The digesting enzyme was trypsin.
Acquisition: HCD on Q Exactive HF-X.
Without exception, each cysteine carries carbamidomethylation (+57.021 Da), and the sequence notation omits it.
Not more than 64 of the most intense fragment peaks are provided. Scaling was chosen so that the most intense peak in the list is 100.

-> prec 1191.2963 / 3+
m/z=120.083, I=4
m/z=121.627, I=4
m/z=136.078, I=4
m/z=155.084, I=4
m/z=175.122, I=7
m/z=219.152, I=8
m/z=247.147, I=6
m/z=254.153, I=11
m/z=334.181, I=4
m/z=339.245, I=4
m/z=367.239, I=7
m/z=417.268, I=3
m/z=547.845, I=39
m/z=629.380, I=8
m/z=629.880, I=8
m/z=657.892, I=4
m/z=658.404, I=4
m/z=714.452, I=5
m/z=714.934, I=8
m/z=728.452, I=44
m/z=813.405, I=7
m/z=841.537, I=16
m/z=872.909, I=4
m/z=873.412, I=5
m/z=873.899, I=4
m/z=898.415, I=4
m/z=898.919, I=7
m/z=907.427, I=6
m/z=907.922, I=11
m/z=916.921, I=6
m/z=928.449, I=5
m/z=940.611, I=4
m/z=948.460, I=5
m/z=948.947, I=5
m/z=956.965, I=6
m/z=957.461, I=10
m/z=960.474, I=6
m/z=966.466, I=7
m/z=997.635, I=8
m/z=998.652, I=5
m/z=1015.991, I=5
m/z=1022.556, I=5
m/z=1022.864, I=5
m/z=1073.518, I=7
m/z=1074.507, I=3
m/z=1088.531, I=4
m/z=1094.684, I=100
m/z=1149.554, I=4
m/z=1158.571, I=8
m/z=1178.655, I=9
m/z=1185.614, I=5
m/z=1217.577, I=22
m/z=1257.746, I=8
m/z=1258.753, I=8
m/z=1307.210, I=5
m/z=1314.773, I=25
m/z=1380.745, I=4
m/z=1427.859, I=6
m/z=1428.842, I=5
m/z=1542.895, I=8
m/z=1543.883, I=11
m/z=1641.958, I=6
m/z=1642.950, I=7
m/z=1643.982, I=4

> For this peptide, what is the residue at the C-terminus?
Arginine (R)

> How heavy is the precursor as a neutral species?
Multiplying (m/z − 1.00728) by 3 gives a neutral mass of 3570.867 Da.

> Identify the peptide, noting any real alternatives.
VFSSSPAHFGAEPNTNTSVVDLGYPGVLPTLNKR (firm)

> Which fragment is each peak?
y1 (175.122), y3 (417.268), y6 (728.452), y7 (841.537), y8 (940.611), y9 (997.635), y10 (1094.684), y10^2 (547.845), y11 (1257.746), y11^2 (629.380), y12 (1314.773), y12^2 (657.892), y13 (1427.859), y14 (1542.895), y15 (1641.958), b2 (247.147), b3 (334.181), b8 (813.405), b9 (960.474), b11 (1088.531), b12 (1217.577), b17^2 (872.909), b18-18^2 (907.427), b18-17^2 (907.922), b19-18^2 (956.965), b19-17^2 (957.461), b23-17^2 (1149.554), a2 (219.152), precursor-17^3 (1185.614), PG internal (155.084), PGV internal (254.153), PGVL internal (367.239), imm(F) (120.083), imm(Y) (136.078), y11^2+i (629.880), b17^2+i (873.412), y11+i (1258.753), y15+i (1642.950)

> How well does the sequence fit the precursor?
The mass error is +15.8 ppm, as the calculated m/z is 1191.2775.

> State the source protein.
Aspartyl/glutamyl-tRNA(Asn/Gln) amidotransferase subunit B (gatB, A0A1D2LXJ6, Brochothrix thermosphacta), residues 21 to 54.

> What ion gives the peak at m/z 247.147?
The annotation at m/z 247.147 is b2, which stands for the first 2 residues (VF), charge 1+.